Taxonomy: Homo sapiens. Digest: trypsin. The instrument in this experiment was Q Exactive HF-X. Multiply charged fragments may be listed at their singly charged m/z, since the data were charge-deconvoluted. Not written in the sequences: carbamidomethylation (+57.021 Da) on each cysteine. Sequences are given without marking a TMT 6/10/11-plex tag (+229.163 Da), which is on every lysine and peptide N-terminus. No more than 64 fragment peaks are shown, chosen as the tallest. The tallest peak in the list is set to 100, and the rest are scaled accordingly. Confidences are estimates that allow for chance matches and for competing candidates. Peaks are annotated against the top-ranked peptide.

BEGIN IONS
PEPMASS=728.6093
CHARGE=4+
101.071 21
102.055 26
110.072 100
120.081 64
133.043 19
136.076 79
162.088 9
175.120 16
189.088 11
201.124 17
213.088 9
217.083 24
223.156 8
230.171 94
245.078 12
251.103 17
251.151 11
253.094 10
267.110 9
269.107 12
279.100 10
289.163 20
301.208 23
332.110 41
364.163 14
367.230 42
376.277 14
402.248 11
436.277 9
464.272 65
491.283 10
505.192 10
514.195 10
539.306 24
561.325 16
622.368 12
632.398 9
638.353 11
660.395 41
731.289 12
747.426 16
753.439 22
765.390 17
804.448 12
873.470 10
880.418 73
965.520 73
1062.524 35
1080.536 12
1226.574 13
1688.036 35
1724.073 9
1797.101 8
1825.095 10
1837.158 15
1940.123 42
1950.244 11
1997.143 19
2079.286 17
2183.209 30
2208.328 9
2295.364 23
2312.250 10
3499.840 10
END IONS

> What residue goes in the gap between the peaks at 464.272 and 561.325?
Subtraction gives 97.053, which matches the residue mass of proline (P) (97.053).

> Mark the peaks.
- 110.072: imm. H
- 230.171: tag ion
- 136.076: imm. Y
- 965.520: y9
- 464.272: b2
- 120.081: imm. F
- 660.395: b4
- 332.110: int(SED)
- 102.055: imm. E
- 539.306: y5
- 217.083: int(SE)
- 301.208: b1
- 753.439: y7
- 289.163: y3
- 133.043: imm. C(cam)
- 201.124: int(LS)
- 251.103: int(DY-CO)
- 747.426: b5
- 175.120: y1
- 561.325: b3
- 1226.574: b9
- 804.448: b6
- 245.078: int(ED)
- 189.088: int(SE-CO)
- 402.248: y4
- 251.151: int(IH)
- 279.100: int(DY)
- 436.277: a2
- 632.398: a4
- 213.088: int(PD)
- 223.156: int(IH-CO)

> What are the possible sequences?
AYPVSGCFDYLSEDLPDTIHIGGR (99%)

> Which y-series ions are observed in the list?
y1, y3, y4, y5, y7 and y9.

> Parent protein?
Death-inducer obliterator 1 (DIDO1, Q9BTC0), residues 1073 to 1096.